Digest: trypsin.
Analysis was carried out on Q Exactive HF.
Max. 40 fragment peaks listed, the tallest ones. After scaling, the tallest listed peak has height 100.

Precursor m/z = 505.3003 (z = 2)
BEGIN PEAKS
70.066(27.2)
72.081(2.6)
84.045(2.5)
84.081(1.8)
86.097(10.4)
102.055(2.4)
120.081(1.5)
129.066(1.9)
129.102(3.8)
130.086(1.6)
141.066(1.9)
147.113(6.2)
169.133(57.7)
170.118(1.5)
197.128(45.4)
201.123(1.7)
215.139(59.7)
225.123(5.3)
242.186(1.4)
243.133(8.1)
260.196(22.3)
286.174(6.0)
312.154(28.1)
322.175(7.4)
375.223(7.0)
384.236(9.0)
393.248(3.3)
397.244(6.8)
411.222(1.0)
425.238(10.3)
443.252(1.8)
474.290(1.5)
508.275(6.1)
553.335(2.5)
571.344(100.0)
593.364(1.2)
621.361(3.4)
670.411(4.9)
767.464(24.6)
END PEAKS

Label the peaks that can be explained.
147.113 (y1 +K), 260.196 (y2 +I), 375.223 (y3 +D), 474.290 (y4 +V), 571.344 (y5 +P), 286.174 (y5^2), 670.411 (y6 +V), 767.464 (y7 +P), 384.236 (y7^2), 243.133 (b2 +EL), 129.102 (y1-H2O), 130.086 (y1-NH3), 242.186 (y2-H2O), 553.335 (y5-H2O), 225.123 (b2-H2O), 322.175 (b3-H2O), 102.055 (a1), 215.139 (a2), 169.133 (internal PV-CO), 197.128 (internal PV), 312.154 (internal PVD), 393.248 (internal PVPV), 411.222 (internal VPVD), 425.238 (internal PVDI), 508.275 (internal PVPVD), 621.361 (internal PVPVDI), 70.066 (P immonium), 72.081 (V immonium), 84.045 (E-H2O immonium), 84.081 (K-NH3 immonium), 86.097 (L/I immonium)

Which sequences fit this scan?
#1 ELPVPVDIK (confidence 99%)

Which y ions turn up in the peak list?
y1, y2, y3, y4, y5, y6 and y7.

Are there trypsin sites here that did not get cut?
No missed cleavages.

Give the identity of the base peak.
Ion: y5. m/z: 571.344. Corresponds to the last 5 residues (PVDIK), charge 1+.